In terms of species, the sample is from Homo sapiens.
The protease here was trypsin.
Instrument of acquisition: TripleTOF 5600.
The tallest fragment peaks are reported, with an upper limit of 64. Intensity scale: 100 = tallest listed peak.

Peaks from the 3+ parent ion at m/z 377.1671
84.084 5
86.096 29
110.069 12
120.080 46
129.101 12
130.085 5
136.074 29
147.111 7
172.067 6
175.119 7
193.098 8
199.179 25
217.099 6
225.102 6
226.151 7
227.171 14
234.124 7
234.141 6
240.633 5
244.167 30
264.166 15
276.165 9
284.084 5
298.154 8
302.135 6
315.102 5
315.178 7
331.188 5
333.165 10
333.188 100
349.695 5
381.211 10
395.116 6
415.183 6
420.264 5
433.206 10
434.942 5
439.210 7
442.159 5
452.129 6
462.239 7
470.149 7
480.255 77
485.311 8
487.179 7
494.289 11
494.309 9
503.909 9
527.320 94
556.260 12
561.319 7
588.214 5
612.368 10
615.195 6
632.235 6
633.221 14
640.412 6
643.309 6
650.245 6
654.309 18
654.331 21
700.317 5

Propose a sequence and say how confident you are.
1. GNEEGYFGTR - 99%

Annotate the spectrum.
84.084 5 unassigned
86.096 29 unassigned
110.069 12 unassigned
120.080 46 immonium F
129.101 12 unassigned
130.085 5 unassigned
136.074 29 immonium Y
147.111 7 unassigned
172.067 6 unassigned
175.119 7 y(1)
193.098 8 unassigned
199.179 25 unassigned
217.099 6 unassigned
225.102 6 unassigned
226.151 7 unassigned
227.171 14 unassigned
234.124 7 unassigned
234.141 6 unassigned
240.633 5 y(4)++
244.167 30 unassigned
264.166 15 unassigned
276.165 9 y(2)
284.084 5 b(3)-NH3
298.154 8 unassigned
302.135 6 unassigned
315.102 5 unassigned
315.178 7 y(3)-H2O
331.188 5 unassigned
333.165 10 unassigned
333.188 100 y(3)
349.695 5 unassigned
381.211 10 unassigned
395.116 6 unassigned
415.183 6 unassigned
420.264 5 unassigned
433.206 10 unassigned
434.942 5 unassigned
439.210 7 unassigned
442.159 5 unassigned
452.129 6 unassigned
462.239 7 y(4)-H2O
470.149 7 b(5)-NH3
480.255 77 y(4)
485.311 8 unassigned
487.179 7 b(5)
494.289 11 unassigned
494.309 9 unassigned
503.909 9 unassigned
527.320 94 unassigned
556.260 12 unassigned
561.319 7 unassigned
588.214 5 unassigned
612.368 10 unassigned
615.195 6 unassigned
632.235 6 b(6)-H2O
633.221 14 b(6)-NH3
640.412 6 unassigned
643.309 6 y(5)
650.245 6 b(6)
654.309 18 unassigned
654.331 21 unassigned
700.317 5 unassigned

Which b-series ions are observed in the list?
b5 and b6.

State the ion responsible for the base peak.
m/z 333.188 = y(3); the last 3 residues (GTR), charge 1+.

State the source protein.
Fibulin-2 (FBLN2, P98095), residues 1124 to 1133.